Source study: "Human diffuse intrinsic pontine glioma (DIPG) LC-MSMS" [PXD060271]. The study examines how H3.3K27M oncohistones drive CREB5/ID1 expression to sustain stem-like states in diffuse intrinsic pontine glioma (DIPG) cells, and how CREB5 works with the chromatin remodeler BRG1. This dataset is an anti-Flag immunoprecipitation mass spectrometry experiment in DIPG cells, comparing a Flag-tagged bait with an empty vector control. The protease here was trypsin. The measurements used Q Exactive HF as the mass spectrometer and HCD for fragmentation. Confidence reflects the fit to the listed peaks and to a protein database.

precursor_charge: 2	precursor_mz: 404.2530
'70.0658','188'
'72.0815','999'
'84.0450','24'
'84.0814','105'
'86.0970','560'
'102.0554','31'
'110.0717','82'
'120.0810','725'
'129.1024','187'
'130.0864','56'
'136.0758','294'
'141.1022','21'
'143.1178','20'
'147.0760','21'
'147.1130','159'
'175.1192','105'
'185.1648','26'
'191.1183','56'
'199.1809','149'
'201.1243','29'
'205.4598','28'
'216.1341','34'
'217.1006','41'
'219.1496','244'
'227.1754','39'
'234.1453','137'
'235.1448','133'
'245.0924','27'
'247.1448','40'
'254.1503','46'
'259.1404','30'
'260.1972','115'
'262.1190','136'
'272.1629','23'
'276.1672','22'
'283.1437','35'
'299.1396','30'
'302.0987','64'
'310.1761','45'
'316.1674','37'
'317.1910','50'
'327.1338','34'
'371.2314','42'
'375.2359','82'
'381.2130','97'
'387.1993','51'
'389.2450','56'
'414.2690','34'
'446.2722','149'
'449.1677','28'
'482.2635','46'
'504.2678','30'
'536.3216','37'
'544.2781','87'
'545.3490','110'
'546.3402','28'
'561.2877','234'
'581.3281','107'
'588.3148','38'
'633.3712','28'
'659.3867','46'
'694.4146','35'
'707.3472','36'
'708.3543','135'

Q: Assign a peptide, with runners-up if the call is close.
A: IIVTAYK
Confidence: 0.98

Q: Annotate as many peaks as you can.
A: 72.0815 [immonium V] | 86.0970 [immonium L/I] | 136.0758 [immonium Y] | 129.1024 [y1-H2O+] | 147.1130 [y1+] | 199.1809 [a2+] | 581.3281 [y5+] | 84.0814 [immonium K-NH3] | 381.2130 [y3+] | 130.0864 [y1-NH3+] | 254.1503 [int. VTA-H2O] | 482.2635 [y4+] | 310.1761 [y2+] | 227.1754 [b2+] | 694.4146 [y6+] | 272.1629 [int. VTA]

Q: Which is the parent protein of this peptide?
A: Retinoblastoma-associated protein (RB1, P06400), residues 723 to 729.

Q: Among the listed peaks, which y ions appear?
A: y1, y2, y3, y4, y5 and y6.

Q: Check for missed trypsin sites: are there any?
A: None were missed.

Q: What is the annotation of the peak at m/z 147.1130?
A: m/z 147.1130 is identified as y1+, representing the last residue (K), charge 1+.